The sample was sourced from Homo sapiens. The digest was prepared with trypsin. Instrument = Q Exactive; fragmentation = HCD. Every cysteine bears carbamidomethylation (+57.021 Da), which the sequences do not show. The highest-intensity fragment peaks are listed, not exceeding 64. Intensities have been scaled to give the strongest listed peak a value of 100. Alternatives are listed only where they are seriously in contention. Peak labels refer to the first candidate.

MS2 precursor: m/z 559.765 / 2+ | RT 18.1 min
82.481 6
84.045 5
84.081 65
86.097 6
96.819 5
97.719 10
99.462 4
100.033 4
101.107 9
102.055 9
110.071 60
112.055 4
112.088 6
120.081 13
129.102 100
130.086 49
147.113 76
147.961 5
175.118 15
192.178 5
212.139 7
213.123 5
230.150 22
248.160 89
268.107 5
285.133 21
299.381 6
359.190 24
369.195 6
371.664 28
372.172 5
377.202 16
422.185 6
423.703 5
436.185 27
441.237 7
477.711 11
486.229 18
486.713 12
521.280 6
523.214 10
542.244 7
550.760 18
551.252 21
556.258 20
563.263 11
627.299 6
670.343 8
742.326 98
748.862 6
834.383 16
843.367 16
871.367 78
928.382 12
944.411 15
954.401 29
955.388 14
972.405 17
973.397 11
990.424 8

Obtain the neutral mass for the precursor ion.
Evaluating 2 × (m/z − 1.00728) gives 1117.515 Da.

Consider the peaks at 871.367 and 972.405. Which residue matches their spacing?
The peaks are 101.038 apart, matching threonine (T) with residue mass 101.048.

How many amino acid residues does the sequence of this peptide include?
9 residues in total.

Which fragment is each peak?
147.113: y1 +K; 248.160: y2 +T; 377.202: y3 +E; 563.263: y5 +AD; 834.383: y7 +RD; 486.229: y8 2+ +H; 285.133: b2 +FH; 441.237: b3 +R; 556.258: b4 +D; 627.299: b5 +A; 742.326: b6 +D; 371.664: b6 2+; 871.367: b7 +E; 436.185: b7 2+; 972.405: b8 +T; 486.713: b8 2+; 129.102: y1-H2O; 130.086: y1-NH3; 230.150: y2-H2O; 359.190: y3-H2O; 954.401: b8-H2O; 955.388: b8-NH3; 477.711: b8-H2O 2+; 843.367: a7; 550.760: p-H2O 2+; 551.252: p-NH3 2+; 84.045: immonium E-H2O; 84.081: immonium K-NH3; 101.107: immonium K; 102.055: immonium E; 110.071: immonium H; 112.088: immonium R-NH3; 120.081: immonium F

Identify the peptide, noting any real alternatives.
FHRDADETK (very high)

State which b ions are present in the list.
b2, b3, b4, b5, b6, b7 and b8.

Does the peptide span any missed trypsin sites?
After R3; 1 in total.

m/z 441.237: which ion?
That's b3 at m/z 441.237, in other words the first 3 residues (FHR), charge 1+.